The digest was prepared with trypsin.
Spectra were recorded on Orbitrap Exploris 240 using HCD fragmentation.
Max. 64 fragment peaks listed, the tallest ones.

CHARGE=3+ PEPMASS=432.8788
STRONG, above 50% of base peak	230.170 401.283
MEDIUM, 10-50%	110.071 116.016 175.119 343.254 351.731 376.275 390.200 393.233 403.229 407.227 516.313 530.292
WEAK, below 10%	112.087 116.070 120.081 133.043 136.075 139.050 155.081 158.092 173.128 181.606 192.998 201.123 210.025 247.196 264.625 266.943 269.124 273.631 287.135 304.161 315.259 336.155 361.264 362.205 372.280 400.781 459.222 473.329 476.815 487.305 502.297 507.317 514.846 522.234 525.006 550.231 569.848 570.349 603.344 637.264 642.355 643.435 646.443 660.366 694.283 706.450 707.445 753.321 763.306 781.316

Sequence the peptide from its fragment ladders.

Precursor at m/z 432.8788 and 3+, hence neutral mass 1295.615 Da.

For the y series, read from the C-terminus and start from water plus a proton (19.018):
y1 175.119: +156.101 = R
y2 304.161: +129.042 = E
y3 403.229: +99.068 = V
y4 516.313: +113.084 = L/I
y5 603.344: +87.031 = S
y6 660.366: +57.022 = G
Subtracting the last y ion from MH+: 636.26 = residues left unassigned

We read the b series from the N-terminus, starting from a proton (1.007):
b1 390.200: +389.193 = C(+57.02) with the terminal +229.16
b2 550.231: +160.031 = C(+57.02)
b3 637.264: +87.033 = S
b4 694.283: +57.019 = G
b5 781.316: +87.033 = S

The peptide that matches is (+229.16)-C(+57.02)C(+57.02)SGSLVER, with a calculated mass of 1295.616 Da. The masses do not tell L from I, so that choice is not read from the ladders.

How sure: confident
Peak labels:
| m/z | ion |
|---|---|
| 230.17 | whole tag |
| 175.12 | y1 |
| 403.23 | y3 |
| 390.20 | b1 |
| 516.31 | y4 |
| 304.16 | y2 |
| 603.34 | y5 |
| 660.37 | y6 |
| 694.28 | b4 |
| 550.23 | b2 |
| 362.21 | a1 |
| 781.32 | b5 |
| 522.23 | a2 |
| 753.32 | a5 |
| 112.09 | immonium R-NH3 |
| 763.31 | b5-H2O |
| 158.09 | y1-NH3 |
| 287.14 | y2-NH3 |
| 637.26 | b3 |
| 133.04 | immonium C(cam) |
| 642.36 | y6-H2O |